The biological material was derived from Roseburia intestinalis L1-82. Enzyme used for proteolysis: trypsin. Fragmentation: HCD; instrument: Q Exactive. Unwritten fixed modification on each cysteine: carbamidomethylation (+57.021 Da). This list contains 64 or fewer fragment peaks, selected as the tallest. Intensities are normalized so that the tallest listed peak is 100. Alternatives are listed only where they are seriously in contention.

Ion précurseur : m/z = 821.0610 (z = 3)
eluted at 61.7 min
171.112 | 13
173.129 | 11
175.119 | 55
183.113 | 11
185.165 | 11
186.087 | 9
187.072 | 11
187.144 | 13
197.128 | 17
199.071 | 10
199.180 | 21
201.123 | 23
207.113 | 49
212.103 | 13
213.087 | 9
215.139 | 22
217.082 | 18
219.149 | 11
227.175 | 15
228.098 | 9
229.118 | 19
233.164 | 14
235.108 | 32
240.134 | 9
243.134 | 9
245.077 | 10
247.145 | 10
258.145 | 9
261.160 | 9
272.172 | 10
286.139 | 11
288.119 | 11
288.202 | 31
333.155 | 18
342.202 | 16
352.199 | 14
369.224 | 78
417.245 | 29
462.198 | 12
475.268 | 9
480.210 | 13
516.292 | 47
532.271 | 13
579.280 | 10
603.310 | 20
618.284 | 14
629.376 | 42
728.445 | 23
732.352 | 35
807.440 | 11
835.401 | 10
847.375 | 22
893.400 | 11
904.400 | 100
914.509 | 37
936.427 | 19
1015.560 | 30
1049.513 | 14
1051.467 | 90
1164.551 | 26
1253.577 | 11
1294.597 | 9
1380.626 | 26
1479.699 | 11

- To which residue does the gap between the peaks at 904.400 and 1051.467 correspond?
  Peak-to-peak difference 147.067; matches phenylalanine (F), residue mass 147.068.

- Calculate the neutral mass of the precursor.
  2460.161 Da, where the mass equals 3 times (m/z − 1.00728).

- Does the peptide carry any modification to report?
  No reportable modification.

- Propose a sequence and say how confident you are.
  AYSSAVGAGAFVSEIFGDEADELR, 99%

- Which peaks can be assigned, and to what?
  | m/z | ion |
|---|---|
| 175.119 | y1 |
| 288.202 | y2 |
| 417.245 | y3 |
| 532.271 | y4 |
| 603.310 | y5 |
| 732.352 | y6 |
| 847.375 | y7 |
| 904.400 | y8 |
| 1051.467 | y9 |
| 1164.551 | y10 |
| 1380.626 | y12 |
| 1479.699 | y13 |
| 235.108 | b2 |
| 480.210 | b5 |
| 579.280 | b6 |
| 835.401 | b10 |
| 462.198 | b5-H2O |
| 618.284 | b7-H2O |
| 207.113 | a2 |
| 171.112 | internal AV |
| 186.087 | internal GAG |
| 187.072 | internal AD |
| 199.071 | internal SE-H2O |
| 215.139 | internal EI-CO |
| 217.082 | internal SE |
| 219.149 | internal FV-CO |
| 233.164 | internal IF-CO |
| 240.134 | internal SAV-H2O |
| 243.134 | internal EI |
| 245.077 | internal DE |
| 247.145 | internal FV |
| 258.145 | internal SAV |
| 261.160 | internal IF |

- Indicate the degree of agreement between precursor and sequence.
  Calculation gives m/z 821.0554, hence an error of +6.8 ppm.

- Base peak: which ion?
  m/z: 904.400 | Ion: y8 | Description: the last 8 residues (GDEADELR), charge 1+

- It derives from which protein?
  Adenylosuccinate synthetase (purA, C7G7Z6), residues 266 to 289.

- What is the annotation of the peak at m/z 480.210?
  At m/z 480.210: b5, corresponding to the first 5 residues (AYSSA), charge 1+.